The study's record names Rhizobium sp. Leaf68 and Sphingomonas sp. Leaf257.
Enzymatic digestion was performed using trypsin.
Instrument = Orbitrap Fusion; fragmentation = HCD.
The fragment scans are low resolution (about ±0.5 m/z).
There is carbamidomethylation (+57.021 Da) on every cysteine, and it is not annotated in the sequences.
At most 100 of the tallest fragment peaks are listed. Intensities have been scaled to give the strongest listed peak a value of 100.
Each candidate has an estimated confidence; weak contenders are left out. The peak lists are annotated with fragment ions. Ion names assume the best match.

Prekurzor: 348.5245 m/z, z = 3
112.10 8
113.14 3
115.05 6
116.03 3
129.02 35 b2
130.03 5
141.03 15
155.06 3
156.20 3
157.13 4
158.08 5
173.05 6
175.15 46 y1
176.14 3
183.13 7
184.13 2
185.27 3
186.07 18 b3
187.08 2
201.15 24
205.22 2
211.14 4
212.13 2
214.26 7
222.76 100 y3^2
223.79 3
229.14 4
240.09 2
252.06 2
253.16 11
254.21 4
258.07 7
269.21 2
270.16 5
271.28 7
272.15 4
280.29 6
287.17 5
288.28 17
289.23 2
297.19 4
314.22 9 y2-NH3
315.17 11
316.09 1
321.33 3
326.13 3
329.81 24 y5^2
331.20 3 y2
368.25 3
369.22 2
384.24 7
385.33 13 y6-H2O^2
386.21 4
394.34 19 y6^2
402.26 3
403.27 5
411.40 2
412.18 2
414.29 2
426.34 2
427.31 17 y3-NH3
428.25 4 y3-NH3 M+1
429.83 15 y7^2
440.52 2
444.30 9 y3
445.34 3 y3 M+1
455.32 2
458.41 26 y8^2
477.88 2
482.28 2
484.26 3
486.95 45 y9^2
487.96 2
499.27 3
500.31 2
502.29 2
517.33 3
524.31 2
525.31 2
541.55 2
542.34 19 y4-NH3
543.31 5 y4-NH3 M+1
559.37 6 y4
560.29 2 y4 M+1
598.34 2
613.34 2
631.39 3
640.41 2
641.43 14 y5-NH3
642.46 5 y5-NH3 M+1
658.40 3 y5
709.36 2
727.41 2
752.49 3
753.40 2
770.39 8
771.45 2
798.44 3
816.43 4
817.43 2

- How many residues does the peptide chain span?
  It has 10 residues.

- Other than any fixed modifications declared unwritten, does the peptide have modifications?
  No modifications to list.

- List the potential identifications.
  AGGAEVDIRR
Conf.: 99%

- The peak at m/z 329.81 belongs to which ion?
  The ion at m/z 329.81 is y5^2, corresponding to the last 5 residues (VDIRR), charge 2+.